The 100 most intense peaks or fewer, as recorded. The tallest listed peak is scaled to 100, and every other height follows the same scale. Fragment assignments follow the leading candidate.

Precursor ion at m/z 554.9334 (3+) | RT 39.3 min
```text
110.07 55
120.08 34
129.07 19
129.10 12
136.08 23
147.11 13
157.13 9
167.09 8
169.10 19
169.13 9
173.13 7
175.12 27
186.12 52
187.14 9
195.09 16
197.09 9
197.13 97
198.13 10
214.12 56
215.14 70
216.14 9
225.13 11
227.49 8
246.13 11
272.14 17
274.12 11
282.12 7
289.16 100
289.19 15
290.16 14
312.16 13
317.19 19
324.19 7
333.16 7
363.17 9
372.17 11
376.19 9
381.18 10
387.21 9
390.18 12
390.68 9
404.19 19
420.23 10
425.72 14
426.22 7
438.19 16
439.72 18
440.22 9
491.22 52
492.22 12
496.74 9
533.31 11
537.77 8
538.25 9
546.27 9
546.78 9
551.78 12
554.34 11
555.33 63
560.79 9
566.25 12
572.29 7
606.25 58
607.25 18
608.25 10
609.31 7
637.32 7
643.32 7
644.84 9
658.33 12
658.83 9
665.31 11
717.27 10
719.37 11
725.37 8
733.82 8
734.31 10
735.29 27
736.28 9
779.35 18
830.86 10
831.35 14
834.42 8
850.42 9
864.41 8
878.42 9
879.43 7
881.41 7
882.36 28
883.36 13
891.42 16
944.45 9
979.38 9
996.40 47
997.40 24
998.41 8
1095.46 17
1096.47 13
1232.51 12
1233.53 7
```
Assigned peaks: 147.11 (y1 +K); 420.23 (y3 +C(cam)I); 533.31 (y4 +L); 719.37 (y6 +GE); 891.42 (y8 +GD); 274.12 (b2 +C(cam)L); 387.21 (b3 +L); 572.29 (b5 +AN); 643.32 (b6 +A); 129.10 (y1-H2O); 246.13 (a2)
Top candidate: C(cam)LLANAEGDGELC(cam)IK, probability 0.90
Mods: carbamidomethylation on C1 and carbamidomethylation on C13
Calculated mass: 1661.7753 Da
Explained intensity: 7%
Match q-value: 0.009
Residues the ladder does not order: C1-L2, A4-N5, G8-D9, G10-E11, C13-I14

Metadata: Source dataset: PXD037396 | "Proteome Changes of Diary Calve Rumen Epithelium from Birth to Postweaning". This sample is of Bos taurus origin. Experimental condition: strain: Holstein; material: rumen epithelium. Protease for the digest: trypsin. For these measurements the instrument was Q Exactive HF and fragmentation was done by HCD.